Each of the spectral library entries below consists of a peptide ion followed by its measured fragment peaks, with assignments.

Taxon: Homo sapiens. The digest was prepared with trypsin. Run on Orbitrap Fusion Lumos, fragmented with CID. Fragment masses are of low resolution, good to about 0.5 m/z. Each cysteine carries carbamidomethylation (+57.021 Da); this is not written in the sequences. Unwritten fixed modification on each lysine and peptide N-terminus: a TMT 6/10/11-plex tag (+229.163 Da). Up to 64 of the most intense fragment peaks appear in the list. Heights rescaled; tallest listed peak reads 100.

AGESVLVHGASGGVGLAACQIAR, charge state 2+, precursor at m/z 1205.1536
[487.26, 18] y4+ or b3+
[574.27, 19] b4+
[645.41, 13] a5+
[655.34, 6] b5-H2O+
[673.36, 39] b5+
[674.32, 9] b5+ 13C
[718.34, 8] y6+
[758.40, 5] a6+
[786.39, 74] b6+
[787.38, 23] b6+ 13C
[789.41, 9] y7+
[857.52, 6] a7+
[885.46, 84] b7+
[886.44, 30] b7+ 13C
[959.48, 22] y9+
[960.47, 8] y9+ 13C
[994.49, 8] a8+
[1022.55, 36] b8+
[1023.51, 17] b8+ 13C
[1026.29, 6]
[1055.49, 7] y22++
[1079.52, 11] b9+
[1080.48, 6] b9+ 13C
[1082.73, 5] b21++
[1115.50, 8] y11+
[1118.55, 5]
[1126.74, 8]
[1127.62, 9]
[1150.57, 18] b10+
[1151.53, 9] b10+ 13C
[1159.81, 9]
[1172.50, 17] y12+
[1173.54, 10] y12+ 13C
[1184.13, 6]
[1187.37, 7]
[1196.23, 11] precursor-H2O++
[1219.52, 5] b11-H2O+
[1237.59, 5] b11+
[1259.52, 25] y13+
[1260.52, 15] y13+ 13C
[1330.58, 16] y14+
[1331.59, 9] y14+ 13C
[1351.61, 7] b13+
[1387.62, 81] y15+
[1388.57, 59] y15+ 13C
[1389.52, 8]
[1450.65, 13] b14+
[1451.64, 9] b14+ 13C
[1507.62, 9] b15+ or y16-NH3+
[1508.64, 6]
[1524.65, 100] y16+
[1525.59, 97] y16+ 13C
[1526.61, 13]
[1620.76, 7] b16+
[1623.71, 33] y17+
[1624.67, 30] y17+ 13C
[1625.64, 6]
[1691.72, 6] b17+
[1692.72, 6] b17+ 13C
[1736.78, 23] y18+
[1737.74, 25] y18+ 13C
[1835.84, 5] y19+
[1922.74, 11]
[1923.75, 13]
Assignment confidence: near certain, 99%